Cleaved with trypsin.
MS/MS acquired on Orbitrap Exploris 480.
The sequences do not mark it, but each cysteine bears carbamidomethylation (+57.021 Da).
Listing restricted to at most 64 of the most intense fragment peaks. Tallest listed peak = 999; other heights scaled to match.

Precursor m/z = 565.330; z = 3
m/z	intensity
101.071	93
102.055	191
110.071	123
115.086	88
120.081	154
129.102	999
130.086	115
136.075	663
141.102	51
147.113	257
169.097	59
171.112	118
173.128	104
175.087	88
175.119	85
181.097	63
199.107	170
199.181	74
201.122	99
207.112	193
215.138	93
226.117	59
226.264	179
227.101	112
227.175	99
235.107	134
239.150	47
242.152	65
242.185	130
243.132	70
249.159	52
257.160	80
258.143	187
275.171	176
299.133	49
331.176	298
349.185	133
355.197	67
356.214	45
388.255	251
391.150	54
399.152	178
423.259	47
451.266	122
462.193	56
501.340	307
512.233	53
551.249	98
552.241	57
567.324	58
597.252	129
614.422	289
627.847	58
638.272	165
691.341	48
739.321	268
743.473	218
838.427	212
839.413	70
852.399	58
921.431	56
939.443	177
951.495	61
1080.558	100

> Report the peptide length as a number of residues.
Number of residues: 15.

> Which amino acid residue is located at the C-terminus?
Residue: lysine (K).

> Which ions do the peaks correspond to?
  147.11 y1+
  275.17 y2+
  388.26 y3+
  501.34 y4+
  614.42 y5+
  743.47 y6+
  627.85 y11++
  242.19 b2+
  838.43 b8+
  1080.56 b10+
  129.10 y1-H2O+
  130.09 y1-NH3+
  257.16 y2-H2O+
  258.14 y2-NH3+
  423.26 b4-NH3+
  399.15 int PEGD
  512.23 int PEGDL
  597.25 int PTPEGD
  101.07 imm. Q
  102.06 imm. E

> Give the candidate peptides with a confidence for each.
LKPTPEGDLEILLQK (0.99)

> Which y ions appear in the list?
y1, y2, y3, y4, y5, y6 and y11.